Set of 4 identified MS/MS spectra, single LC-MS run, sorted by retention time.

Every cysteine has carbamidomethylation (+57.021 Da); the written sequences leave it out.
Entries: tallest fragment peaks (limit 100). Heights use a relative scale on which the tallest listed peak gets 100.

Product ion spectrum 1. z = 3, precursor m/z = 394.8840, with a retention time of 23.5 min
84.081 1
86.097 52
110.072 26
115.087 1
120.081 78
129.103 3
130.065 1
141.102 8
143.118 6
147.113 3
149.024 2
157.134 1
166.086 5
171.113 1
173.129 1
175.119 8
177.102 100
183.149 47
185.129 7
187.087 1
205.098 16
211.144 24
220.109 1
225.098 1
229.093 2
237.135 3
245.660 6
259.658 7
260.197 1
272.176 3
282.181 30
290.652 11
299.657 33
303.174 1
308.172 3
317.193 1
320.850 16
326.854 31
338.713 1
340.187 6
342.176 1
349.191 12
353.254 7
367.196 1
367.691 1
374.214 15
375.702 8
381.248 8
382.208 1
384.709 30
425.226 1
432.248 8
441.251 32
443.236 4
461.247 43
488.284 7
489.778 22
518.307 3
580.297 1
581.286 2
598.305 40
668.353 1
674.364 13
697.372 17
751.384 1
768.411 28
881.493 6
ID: GFPLAVHSGAAR (0.99)
Chemical formula: C53H83N17O14; Bonds covered: 9 of 11
Fragment annotation: 175.12: y1 +R, 317.19: y3 +AA, 374.21: y4 +G, 461.25: y5 +S, 598.31: y6 +H, 299.66: y6 2+, 697.37: y7 +V, 349.19: y7 2+, 768.41: y8 +A, 384.71: y8 2+, 881.49: y9 +L, 441.25: y9 2+, 489.78: y10 2+ +P, 326.85: y10 3+, 205.10: b2 +GF, 443.24: y5-H2O, 580.30: y6-H2O, 290.65: y6-H2O 2+, 340.19: y7-H2O 2+, 751.38: y8-NH3, 375.70: y8-H2O 2+, 432.25: y9-H2O 2+, 187.09: b2-H2O, 177.10: a2, 143.12: AV-CO internal, 157.13: LA-CO internal, 171.11: AV internal, 183.15: PL-CO internal, 185.13: LA internal, 211.14: PL internal, 225.10: HS internal, 237.14: VH internal, 282.18: PLA internal, 308.17: AVH internal, 381.25: PLAV internal, 518.31: PLAVH internal, 86.10: imm. L/I, 110.07: imm. H, 120.08: imm. F

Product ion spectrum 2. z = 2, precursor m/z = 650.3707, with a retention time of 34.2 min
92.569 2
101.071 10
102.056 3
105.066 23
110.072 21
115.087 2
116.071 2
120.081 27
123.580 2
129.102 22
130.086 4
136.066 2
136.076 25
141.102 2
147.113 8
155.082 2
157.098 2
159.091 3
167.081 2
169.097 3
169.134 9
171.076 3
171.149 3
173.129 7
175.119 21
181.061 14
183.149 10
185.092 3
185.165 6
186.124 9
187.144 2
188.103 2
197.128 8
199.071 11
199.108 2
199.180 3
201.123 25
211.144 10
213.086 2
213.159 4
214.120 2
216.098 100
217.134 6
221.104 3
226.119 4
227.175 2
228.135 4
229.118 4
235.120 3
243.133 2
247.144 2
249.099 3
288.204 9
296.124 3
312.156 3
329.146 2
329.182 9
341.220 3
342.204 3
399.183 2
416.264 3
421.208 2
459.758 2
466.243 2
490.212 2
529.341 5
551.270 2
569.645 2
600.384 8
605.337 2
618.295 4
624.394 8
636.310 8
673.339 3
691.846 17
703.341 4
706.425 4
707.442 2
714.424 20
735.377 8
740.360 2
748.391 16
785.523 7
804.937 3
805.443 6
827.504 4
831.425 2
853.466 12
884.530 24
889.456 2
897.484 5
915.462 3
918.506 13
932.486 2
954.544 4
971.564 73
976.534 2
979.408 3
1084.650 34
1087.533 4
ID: SQISGLNALQLR (0.99)
Chemical formula: C55H98N18O18; Bonds covered: 10 of 11
Fragment annotation: 175.12: y1 +R, 288.20: y2 +L, 416.26: y3 +Q, 529.34: y4 +L, 600.38: y5 +A, 714.42: y6 +N, 827.50: y7 +L, 884.53: y8 +G, 971.56: y9 +S, 1084.65: y10 +I, 216.10: b2 +SQ, 329.18: b3 +I, 954.54: y9-NH3, 199.07: b2-NH3, 312.16: b3-NH3, 399.18: b4-NH3, 188.10: a2, 173.13: IS-CO internal, 201.12: IS internal, 228.14: LN internal, 101.07: imm. Q

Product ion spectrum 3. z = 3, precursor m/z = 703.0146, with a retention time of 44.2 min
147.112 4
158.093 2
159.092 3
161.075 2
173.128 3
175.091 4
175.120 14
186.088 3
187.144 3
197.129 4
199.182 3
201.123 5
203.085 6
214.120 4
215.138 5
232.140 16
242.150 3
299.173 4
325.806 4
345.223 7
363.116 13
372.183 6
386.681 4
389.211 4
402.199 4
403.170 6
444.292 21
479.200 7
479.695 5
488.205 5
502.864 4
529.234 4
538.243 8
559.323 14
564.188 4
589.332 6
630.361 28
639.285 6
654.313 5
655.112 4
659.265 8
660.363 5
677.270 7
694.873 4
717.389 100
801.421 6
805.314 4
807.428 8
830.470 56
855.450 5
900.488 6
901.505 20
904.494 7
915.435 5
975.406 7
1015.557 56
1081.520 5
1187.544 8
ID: MACGGSIQTSVNALSADVLGR (0.99)
Chemical formula: C85H147N27O31S2; Bonds covered: 14 of 20
Fragment annotation: 175.12: y1 +R, 232.14: y2 +G, 345.22: y3 +L, 444.29: y4 +V, 559.32: y5 +D, 630.36: y6 +A, 717.39: y7 +S, 830.47: y8 +L, 901.51: y9 +A, 1015.56: y10 +N, 203.09: b2 +MA, 363.12: b3 +C, 564.19: b6 +GGS, 677.27: b7 +I, 158.09: y1-NH3, 807.43: y16-NH3 2+, 659.27: b7-H2O, 975.41: b10-H2O, 175.09: a2, 173.13: SI-CO internal, 186.09: NA internal, 201.12: SI internal, 214.12: VN internal, 242.15: IQ internal, 299.17: NAL internal, 402.20: TSVN internal

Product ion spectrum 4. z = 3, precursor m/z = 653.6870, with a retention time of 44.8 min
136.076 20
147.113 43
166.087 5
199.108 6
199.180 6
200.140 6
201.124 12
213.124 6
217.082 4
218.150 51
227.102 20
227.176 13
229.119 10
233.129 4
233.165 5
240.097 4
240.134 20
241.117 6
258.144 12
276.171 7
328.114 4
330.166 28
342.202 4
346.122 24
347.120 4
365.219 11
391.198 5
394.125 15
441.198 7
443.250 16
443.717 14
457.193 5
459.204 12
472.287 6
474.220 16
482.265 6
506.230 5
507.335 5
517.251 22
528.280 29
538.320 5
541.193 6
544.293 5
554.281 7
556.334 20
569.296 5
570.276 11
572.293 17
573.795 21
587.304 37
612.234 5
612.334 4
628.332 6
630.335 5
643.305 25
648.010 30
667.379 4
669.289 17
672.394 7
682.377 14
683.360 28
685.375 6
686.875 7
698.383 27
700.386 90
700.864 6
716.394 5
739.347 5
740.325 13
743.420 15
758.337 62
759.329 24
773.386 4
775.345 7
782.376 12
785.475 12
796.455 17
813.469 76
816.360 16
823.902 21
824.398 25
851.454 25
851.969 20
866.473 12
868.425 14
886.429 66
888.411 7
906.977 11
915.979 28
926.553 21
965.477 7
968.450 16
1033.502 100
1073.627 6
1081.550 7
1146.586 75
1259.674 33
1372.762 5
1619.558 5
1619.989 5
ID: KETDLLILFKDDYFAK (0.99)
Chemical formula: C93H143N19O27; Bonds covered: 14 of 15
Fragment annotation: 147.11: y1 +K, 218.15: y2 +A, 365.22: y3 +F, 528.28: y4 +Y, 643.31: y5 +D, 758.34: y6 +D, 886.43: y7 +K, 443.72: y7 2+, 1033.50: y8 +F, 517.25: y8 2+, 1146.59: y9 +L, 573.80: y9 2+, 1259.67: y10 +I, 630.34: y10 2+, 1372.76: y11 +L, 686.88: y11 2+, 743.42: y12 2+ +L, 851.45: y14 2+ +TD, 915.98: y15 2+ +E, 258.14: b2 +KE, 474.22: b4 +TD, 587.30: b5 +L, 700.39: b6 +L, 813.47: b7 +I, 926.55: b8 +L, 1073.63: b9 +F, 716.39: b12 2+ +KDD, 906.98: b15 2+ +YFA, 200.14: y2-H2O, 201.12: y2-NH3, 740.33: y6-H2O, 868.43: y7-H2O, 240.13: b2-H2O, 241.12: b2-NH3, 457.19: b4-NH3, 569.30: b5-H2O, 570.28: b5-NH3, 682.38: b6-H2O, 683.36: b6-NH3, 796.46: b7-NH3, 672.39: a6, 785.48: a7, 648.01: precursor-NH3 3+, 199.18: LL-CO internal, 217.08: TD internal, 227.18: LL internal, 229.12: DL internal, 276.17: FK internal, 328.11: ETD-H2O internal, 330.17: TDL internal, 342.20: DLL internal, 346.12: ETD internal, 391.20: FKD internal, 394.13: DDY internal, 443.25: TDLL internal, 541.19: DDYF internal, 136.08: imm. Y

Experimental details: Material from Homo sapiens was analysed. Sample details: run type: fraction series; strain: Hep3B; material: cells; health: hepatocellular carcinoma; method: Q Exactive, data-dependent LC-MS/MS; fraction: fraction 12. Frag. method: HCD.